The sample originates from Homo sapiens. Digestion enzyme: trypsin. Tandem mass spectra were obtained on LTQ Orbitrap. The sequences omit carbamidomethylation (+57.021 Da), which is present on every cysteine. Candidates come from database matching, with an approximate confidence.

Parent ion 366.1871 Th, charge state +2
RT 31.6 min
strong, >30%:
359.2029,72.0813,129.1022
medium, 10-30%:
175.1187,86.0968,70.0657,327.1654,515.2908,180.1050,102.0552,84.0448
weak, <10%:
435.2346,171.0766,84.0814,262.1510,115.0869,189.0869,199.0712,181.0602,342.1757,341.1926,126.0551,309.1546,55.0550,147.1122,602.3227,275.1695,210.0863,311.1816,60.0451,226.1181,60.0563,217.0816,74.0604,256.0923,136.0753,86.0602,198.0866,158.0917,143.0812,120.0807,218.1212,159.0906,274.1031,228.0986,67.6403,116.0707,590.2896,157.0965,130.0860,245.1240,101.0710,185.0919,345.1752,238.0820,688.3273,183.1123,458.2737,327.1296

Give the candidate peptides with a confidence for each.
ESGVPSR (very strong, 99%)

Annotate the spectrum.
175.1187 → y1+
262.1510 → y2+
359.2029 → y3+
458.2737 → y4+
515.2908 → y5+
602.3227 → y6+
217.0816 → b2+
274.1031 → b3+
158.0917 → y1-NH3+
245.1240 → y2-NH3+
341.1926 → y3-H2O+
342.1757 → y3-NH3+
199.0712 → b2-H2O+
256.0923 → b3-H2O+
102.0552 → a1+
189.0869 → a2+
129.1022 → internal-GV-CO
157.0965 → internal-GV
185.0919 → internal-PS
60.0451 → imm S
70.0657 → imm P
72.0813 → imm V
84.0448 → imm E-H2O

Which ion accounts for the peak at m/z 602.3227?
The ion observed at m/z 602.3227 is y6+. It represents the last 6 residues (SGVPSR), charge 1+.